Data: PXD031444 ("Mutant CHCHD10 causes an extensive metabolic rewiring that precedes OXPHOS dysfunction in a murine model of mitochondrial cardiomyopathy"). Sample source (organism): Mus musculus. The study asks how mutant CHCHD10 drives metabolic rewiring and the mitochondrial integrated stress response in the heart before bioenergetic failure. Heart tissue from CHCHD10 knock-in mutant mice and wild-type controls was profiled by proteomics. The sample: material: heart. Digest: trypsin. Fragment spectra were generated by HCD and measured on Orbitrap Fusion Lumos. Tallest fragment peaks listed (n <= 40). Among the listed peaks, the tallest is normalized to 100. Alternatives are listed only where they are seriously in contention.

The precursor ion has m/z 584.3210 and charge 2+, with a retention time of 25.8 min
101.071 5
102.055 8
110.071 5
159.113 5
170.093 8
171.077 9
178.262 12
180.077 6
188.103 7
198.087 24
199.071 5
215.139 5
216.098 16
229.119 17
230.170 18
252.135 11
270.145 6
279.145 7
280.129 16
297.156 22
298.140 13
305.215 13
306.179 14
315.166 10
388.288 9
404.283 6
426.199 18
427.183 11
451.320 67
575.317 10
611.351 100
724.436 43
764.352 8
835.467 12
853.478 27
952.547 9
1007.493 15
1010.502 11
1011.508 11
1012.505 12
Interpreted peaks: 451.320 y1 +K(tmtpro) | 724.436 y3 +C(cam)L | 171.077 b2 +(ac)-AG | 270.145 b3 +V | 252.135 b3-H2O | 426.199 b5-H2O | 575.317 p-H2O++ | 305.215 intact tag
Match: (ac)-AGVSSC(cam)LK(tmtpro) (70%) or (ac)-AGVSSLC(cam)K(tmtpro) (20%)
These differ by one swap of neighbours.